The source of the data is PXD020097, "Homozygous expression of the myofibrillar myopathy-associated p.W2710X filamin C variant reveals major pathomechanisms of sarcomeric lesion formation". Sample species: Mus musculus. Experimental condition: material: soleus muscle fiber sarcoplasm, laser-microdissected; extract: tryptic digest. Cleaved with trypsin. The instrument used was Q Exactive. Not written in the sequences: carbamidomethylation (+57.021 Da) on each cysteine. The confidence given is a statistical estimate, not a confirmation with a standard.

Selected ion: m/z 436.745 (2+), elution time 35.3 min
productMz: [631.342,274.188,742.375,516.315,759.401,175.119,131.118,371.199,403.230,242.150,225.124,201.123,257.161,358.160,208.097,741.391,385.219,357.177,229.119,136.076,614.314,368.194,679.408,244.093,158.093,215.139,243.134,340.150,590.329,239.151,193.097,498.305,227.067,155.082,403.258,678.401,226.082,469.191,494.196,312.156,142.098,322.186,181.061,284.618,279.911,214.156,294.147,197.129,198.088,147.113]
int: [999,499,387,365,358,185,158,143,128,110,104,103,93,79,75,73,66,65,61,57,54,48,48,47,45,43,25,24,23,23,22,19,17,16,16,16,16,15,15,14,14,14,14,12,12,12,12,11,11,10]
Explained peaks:
158.093 → y1-NH3
175.119 → y1
201.123 → int(DL-CO)
214.156 → a2
215.139 → int(LE-CO)
225.124 → b2-NH3
229.119 → int(DL)
242.150 → b2
243.134 → int(LE)
244.093 → int(QD)
257.161 → y2-NH3
274.188 → y2
340.150 → b3-NH3
357.177 → b3
358.160 → int(DLE)
371.199 → y6-H2O^2
385.219 → y3-H2O
403.230 → y3
498.305 → y4-H2O
516.315 → y4
614.314 → y5-NH3
631.342 → y5
741.391 → y6-H2O
742.375 → y6-NH3
759.401 → y6
First choice: LQDLEVR [0.99]
Mods: none; Molecular formula: C37H65N11O13; Bonds covered: 6 of 6; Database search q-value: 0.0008; Source protein: Obscurin (Obscn, A2AAJ9); Organism: Mus musculus; Neutral mass: 871.475 Da; Order not fixed by the main ion series: none